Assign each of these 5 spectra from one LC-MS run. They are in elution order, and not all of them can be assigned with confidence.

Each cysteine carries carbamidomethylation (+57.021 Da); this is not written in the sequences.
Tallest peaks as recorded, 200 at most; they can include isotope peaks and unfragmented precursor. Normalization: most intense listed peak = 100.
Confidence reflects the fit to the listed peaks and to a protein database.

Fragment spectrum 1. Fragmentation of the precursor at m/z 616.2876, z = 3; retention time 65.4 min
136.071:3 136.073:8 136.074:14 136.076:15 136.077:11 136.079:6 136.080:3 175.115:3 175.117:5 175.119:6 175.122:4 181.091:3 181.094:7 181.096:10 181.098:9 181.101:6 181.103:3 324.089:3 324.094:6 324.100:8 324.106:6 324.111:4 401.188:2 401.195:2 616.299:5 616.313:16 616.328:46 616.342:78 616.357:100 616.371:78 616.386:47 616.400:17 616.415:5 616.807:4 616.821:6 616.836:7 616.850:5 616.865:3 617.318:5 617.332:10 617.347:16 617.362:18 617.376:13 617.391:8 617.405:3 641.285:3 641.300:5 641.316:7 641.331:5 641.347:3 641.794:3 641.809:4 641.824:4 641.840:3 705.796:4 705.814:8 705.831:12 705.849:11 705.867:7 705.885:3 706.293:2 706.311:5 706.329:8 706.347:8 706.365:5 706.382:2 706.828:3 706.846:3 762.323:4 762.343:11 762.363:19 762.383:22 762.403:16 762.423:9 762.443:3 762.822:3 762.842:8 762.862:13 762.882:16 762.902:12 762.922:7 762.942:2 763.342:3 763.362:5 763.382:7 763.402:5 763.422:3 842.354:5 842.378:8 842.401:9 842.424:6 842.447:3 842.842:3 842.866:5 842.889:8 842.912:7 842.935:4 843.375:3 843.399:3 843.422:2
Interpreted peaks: 175.119 (y1 +R), 641.316 (y10++), 705.831 (y11++ +E), 762.383 (y12++ +I), 842.401 (y13++ +C), 324.100 (b2 +YC), 136.076 (Imm-Y)
Suggested sequence: YCIEAQERHEQLDR (fairly high, 90%)
Theoretical neutral mass: 1845.8428 Da
Precursor mass error: -1.0 ppm
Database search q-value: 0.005

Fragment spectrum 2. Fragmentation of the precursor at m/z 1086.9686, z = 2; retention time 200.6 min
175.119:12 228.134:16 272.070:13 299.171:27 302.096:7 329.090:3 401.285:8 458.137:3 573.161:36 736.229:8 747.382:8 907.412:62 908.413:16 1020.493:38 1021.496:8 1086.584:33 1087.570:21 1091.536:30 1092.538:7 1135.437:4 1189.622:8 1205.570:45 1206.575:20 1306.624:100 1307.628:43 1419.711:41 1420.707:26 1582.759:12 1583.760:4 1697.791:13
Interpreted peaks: 175.119 (y1 +R), 401.285 (y3 +LL), 747.382 (y6 +CGE), 907.412 (y7 +C), 1020.493 (y8 +I), 1091.536 (y9 +A), 1205.570 (y10 +N), 1306.624 (y11 +T), 1419.711 (y12 +L), 1582.759 (y13 +Y), 1697.791 (y14 +D), 272.070 (b2-H2O), 329.090 (b3-H2O), 458.137 (b4-H2O), 573.161 (b5-H2O), 736.229 (b6-H2O), 1135.437 (b10-H2O), 299.171 (internal NAI), 302.096 (internal GED), 908.413 (y7 13C), 1021.496 (y8 13C), 1092.538 (y9 13C), 1206.575 (y10 13C), 1307.628 (y11 13C), 1420.707 (y12 13C), 1583.760 (y13 13C)
Suggested sequence: ECGEDYLTNAICCGELLR (high, 99%)
Theoretical neutral mass: 2171.9286 Da
Precursor mass error: -2.7 ppm
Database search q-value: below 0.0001

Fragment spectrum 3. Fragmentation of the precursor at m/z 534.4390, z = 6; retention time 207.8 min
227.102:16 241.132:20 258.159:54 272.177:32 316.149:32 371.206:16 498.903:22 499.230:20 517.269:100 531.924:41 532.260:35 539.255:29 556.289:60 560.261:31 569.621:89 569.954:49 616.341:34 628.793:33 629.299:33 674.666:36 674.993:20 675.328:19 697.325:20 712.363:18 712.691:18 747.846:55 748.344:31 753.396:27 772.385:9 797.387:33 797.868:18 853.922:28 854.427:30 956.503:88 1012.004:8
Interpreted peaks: 517.269 (y5), 616.341 (y6 +V), 753.396 (y7 +H), 560.261 (y10++ +HND), 628.793 (y11++ +H), 697.325 (y12++ +H), 747.846 (y13++ +T), 498.903 (y13+++), 797.387 (y14++ +V), 531.924 (y14+++), 853.922 (y15++ +L), 569.621 (y15+++), 674.666 (y18+++ +SDI), 712.363 (y19+++ +L), 371.206 (b3 +WLA), 556.289 (b5 +AN), 539.255 (b5-NH3), 272.177 (a2), 227.102 (internal PE), 316.149 (internal LSD), 532.260 (y14+++ 13C), 569.954 (y15+++ 13C), 629.299 (y11++ 13C), 748.344 (y13++ 13C), 854.427 (y15++ 13C)
Suggested sequence: WLAANPEWVLSDILVTHHHNDHVGGVER (fairly high, 90%)
Theoretical neutral mass: 3200.5904 Da
Precursor mass error: -0.0 ppm
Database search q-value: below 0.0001

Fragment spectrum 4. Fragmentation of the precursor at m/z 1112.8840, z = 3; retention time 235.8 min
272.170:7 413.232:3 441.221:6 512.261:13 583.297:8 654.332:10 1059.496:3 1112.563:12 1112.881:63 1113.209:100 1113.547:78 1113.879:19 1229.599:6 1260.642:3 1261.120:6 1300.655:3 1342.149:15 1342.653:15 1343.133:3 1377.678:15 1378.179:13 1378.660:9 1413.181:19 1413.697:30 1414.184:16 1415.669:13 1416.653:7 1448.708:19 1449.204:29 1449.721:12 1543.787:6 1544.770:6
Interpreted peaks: 272.170 (y2 +PR), 1059.496 (y9), 1229.599 (y11 +GL), 1300.655 (y12 +A), 1415.669 (y13 +D), 1543.787 (y14 +K), 1260.642 (y23++), 1342.149 (y24++ +Y), 1377.678 (y25++ +A), 1413.181 (y26++ +A), 1448.708 (y27++ +A), 441.221 (b4), 512.261 (b5 +A), 583.297 (b6 +A), 654.332 (b7 +A), 1112.881 (parent+++), 1113.209 (parent+++ 13C), 1113.547 (parent+++ 13C2), 1113.879 (parent+++ 13C3), 1342.653 (y24++ 13C), 1378.179 (y25++ 13C), 1449.204 (y27++ 13C)
Suggested sequence: FVGHAAAYAYLAMQDAIKDAGLTEEQVSNPR (fairly high, 90%)
Theoretical neutral mass: 3335.6245 Da
Precursor mass error: +1.7 ppm
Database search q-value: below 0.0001

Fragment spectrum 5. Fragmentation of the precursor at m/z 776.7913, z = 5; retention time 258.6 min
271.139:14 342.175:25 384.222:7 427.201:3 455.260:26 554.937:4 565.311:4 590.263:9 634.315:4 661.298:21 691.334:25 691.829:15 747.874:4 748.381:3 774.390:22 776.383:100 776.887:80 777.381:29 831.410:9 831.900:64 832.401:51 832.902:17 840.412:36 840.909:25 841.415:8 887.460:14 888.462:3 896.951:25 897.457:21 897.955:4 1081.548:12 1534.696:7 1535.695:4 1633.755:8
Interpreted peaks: 427.201 (y3 +HDR), 590.263 (y4 +Y), 661.298 (y5 +A), 774.390 (y6 +L), 887.460 (y7 +L), 342.175 (y8+++ +H), 1081.548 (y9 +G), 634.315 (y11++ +AD), 691.334 (y12++ +N), 747.874 (y13++ +L), 840.412 (y15++ +QG), 896.951 (y16++ +I), 384.222 (b4), 455.260 (b5 +A), 831.410 (y15-H2O++), 831.900 (y15-NH3++), 271.139 (internal AAQ), 748.381 (y13++ 13C), 832.401 (y15-NH3++ 13C), 832.902 (y15-NH3++ 13C2), 840.909 (y15++ 13C), 841.415 (y15++ 13C2), 888.462 (y7 13C), 897.457 (y16++ 13C), 897.955 (y16++ 13C2)
Suggested sequence: IAAQAPDVDDAEDLKAFFAVIQGLNADGHLLAYHDR (low, 45%); or LAAQAPDVDDAEDLKAFFAVIQGLNADGHLLAYHDR (low, 45%)
The I/L forms fit the peaks equally well.

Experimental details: The biological material was derived from Pseudomonas putida KT2440. Sample details: strain: PaW85 (KT2440 isogenic); material: whole cells; genotype: truA deletion; medium: M9 glucose + casamino acids; time: mid-log phase. Enzyme used for proteolysis: trypsin. Instrument used: LTQ Orbitrap XL.